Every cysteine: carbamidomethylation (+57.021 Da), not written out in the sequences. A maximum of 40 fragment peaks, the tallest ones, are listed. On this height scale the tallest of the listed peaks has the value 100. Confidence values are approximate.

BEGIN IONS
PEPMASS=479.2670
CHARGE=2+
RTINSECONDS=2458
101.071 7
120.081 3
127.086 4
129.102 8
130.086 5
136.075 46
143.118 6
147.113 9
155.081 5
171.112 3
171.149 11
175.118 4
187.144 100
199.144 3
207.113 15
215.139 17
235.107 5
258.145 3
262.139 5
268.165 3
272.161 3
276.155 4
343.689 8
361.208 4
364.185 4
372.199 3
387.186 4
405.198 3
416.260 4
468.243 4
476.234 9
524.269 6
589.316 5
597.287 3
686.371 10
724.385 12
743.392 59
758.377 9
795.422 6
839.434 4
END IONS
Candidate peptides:
1. TLGPLAEEK (0.99)
Precursor mass error: +1.7 ppm
Stretches of unproven order: T1-L2
Identified fragments: [(127.086, "internal-GP-CO"), (129.102, "y(1)-H2O"), (130.086, "y(1)-NH3"), (143.118, "internal-LG-CO"), (147.113, "y(1)"), (155.081, "internal-GP"), (171.112, "internal-LG"), (187.144, "a(2)"), (215.139, "b(2)"), (258.145, "y(2)-H2O"), (268.165, "internal-LGP"), (272.161, "b(3)"), (276.155, "y(2)"), (343.689, "y(6)++"), (372.199, "y(7)++"), (387.186, "y(3)-H2O"), (405.198, "y(3)"), (476.234, "y(4)"), (589.316, "y(5)"), (686.371, "y(6)"), (743.392, "y(7)")]
Probable co-eluting peptide: YASIYVDK (2+, m/z 479.75): b(2) 235.107, y(2) 262.139, y(3) 361.208, y(4) 524.269, y(6) 724.385, y(7) 795.422

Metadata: organism=Marchantia polymorpha. Sample details: run type: fraction series; material: thallus with rhizoids; pooled conditions: Tak-1, Tak-2, Mpfer-1, Mpmri-1; extract: strong cation exchange fractionation; fraction: SCX fraction 5. Proteins were cut into peptides with trypsin. Note that the data were acquired on Q Exactive Plus with HCD fragmentation.